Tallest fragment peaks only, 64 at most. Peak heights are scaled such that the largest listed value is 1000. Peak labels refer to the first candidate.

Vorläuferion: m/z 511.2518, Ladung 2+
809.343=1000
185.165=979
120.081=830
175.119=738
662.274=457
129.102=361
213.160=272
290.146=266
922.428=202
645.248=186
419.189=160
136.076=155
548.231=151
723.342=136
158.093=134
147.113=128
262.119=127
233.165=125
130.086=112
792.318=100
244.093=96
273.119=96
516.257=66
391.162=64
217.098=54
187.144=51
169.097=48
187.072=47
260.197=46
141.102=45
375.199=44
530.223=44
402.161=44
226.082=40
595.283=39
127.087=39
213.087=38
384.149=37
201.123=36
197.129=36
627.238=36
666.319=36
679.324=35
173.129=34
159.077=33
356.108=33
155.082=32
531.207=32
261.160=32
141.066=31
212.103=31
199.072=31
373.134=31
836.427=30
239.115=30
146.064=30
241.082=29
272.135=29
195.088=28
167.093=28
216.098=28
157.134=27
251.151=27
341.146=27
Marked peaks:
- y(6), 809.343
- a(2), 185.165
- F immonium, 120.081
- y(1), 175.119
- y(5), 662.274
- b(2), 213.160
- y(2), 290.146
- y(7), 922.428
- y(5)-NH3, 645.248
- y(3), 419.189
- y(4), 548.231
- y(1)-NH3, 158.093
- int. FN, 262.119
- int. LF-CO, 233.165
- y(6)-NH3, 792.318
- int. NE, 244.093
- y(2)-NH3, 273.119
- int. FNE, 391.162
- y(4)-H2O, 530.223
- y(3)-NH3, 402.161
- int. NE-H2O, 226.082
- y(4)-NH3, 531.207
- int. LF, 261.160
- int. NEE, 373.134
- y(2)-H2O, 272.135
- int. NE-CO, 216.098
Shortlist:
* VLFNEEDR, probability 0.99
Mods: none | Formula: C44H68N12O16 | Explained intensity: 75% | Protein match: Dihydrolipoyl dehydrogenase (lpdA, Q73M80) | Protein's organism: Treponema denticola

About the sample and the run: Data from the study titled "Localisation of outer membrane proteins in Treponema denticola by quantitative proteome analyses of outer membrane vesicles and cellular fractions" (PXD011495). Biological source: Treponema denticola ATCC 35405. Cleavage enzyme: trypsin. These are HCD spectra acquired on Q Exactive.